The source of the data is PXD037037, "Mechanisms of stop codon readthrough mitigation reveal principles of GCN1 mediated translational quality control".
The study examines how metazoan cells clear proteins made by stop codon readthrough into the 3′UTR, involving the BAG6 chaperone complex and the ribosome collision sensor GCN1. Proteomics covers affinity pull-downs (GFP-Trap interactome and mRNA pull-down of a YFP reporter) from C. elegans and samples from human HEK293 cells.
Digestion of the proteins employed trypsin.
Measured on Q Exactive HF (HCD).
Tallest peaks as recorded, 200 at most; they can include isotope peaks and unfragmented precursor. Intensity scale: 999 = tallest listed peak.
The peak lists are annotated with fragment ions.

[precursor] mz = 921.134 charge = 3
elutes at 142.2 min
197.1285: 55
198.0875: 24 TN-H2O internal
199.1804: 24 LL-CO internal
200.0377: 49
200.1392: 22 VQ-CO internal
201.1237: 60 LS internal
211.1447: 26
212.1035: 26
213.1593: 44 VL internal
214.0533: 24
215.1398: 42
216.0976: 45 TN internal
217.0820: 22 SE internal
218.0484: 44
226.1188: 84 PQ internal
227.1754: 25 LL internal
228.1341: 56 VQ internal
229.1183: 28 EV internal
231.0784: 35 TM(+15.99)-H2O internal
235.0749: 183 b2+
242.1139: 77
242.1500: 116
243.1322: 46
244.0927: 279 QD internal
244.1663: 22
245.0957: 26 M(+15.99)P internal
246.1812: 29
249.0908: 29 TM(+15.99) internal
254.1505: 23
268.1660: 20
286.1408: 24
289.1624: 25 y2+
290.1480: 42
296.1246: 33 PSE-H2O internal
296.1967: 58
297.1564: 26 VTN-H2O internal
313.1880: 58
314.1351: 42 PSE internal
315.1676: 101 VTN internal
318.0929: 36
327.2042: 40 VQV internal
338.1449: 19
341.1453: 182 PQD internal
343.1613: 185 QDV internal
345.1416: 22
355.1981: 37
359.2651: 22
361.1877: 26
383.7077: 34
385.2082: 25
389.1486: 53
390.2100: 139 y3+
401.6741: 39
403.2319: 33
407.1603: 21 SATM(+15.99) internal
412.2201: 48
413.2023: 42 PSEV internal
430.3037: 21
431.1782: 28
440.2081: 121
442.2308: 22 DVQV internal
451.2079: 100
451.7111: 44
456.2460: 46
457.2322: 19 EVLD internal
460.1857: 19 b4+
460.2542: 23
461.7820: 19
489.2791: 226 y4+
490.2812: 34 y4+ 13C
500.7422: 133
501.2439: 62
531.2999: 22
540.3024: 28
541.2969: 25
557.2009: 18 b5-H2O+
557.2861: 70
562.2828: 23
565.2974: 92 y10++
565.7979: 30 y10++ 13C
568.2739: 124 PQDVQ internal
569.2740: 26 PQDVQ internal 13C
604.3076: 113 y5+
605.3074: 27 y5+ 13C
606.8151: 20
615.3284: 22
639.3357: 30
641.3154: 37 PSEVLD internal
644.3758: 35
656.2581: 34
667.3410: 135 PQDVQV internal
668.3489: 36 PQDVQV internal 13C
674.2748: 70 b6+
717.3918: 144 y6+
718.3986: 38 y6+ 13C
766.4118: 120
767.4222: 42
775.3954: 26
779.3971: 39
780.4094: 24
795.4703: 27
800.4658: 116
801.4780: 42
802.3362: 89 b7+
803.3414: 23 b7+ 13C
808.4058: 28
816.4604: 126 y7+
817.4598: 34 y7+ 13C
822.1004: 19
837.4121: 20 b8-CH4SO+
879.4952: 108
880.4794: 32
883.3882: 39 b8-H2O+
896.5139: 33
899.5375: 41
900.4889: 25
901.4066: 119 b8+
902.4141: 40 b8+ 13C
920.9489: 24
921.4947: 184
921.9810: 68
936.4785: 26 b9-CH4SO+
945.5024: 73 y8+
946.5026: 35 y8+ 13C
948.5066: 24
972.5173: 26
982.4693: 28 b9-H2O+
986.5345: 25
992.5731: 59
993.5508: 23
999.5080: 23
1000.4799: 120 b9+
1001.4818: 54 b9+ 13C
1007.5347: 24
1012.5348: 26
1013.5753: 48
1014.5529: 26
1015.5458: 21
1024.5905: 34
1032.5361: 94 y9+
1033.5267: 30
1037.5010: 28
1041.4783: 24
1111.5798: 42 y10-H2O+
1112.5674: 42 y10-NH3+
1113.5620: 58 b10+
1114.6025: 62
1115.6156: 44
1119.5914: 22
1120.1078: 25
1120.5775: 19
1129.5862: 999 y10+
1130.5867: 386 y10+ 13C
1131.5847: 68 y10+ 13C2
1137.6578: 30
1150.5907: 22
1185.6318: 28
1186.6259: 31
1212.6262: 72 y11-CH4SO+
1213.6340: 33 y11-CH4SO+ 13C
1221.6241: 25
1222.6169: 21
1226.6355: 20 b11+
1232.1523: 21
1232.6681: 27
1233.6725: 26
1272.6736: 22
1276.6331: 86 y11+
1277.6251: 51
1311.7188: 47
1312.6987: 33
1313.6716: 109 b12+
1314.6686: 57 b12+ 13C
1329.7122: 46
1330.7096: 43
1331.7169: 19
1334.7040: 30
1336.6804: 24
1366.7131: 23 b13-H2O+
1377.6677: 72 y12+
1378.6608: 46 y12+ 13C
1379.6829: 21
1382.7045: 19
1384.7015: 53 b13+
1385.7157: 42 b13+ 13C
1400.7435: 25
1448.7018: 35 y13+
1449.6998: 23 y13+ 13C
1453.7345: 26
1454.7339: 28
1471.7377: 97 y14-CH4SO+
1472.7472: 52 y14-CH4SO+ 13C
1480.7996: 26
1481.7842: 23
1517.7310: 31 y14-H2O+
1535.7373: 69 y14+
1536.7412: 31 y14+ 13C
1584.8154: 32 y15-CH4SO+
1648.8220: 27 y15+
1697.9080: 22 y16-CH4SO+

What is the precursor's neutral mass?
2760.380 Da, calculated as (m/z − 1.00728) × 3.

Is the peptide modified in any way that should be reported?
Yes - oxidation on M2 and oxidation on M15.

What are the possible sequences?
SM(+15.99)PQDVQVVLLSATM(+15.99)PSEVLDVTNR (confidence 0.99)

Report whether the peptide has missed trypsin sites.
No missed cleavages.

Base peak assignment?
The peak at m/z 1129.5862 is y10+: the last 10 residues (PSEVLDVTNR), charge 1+.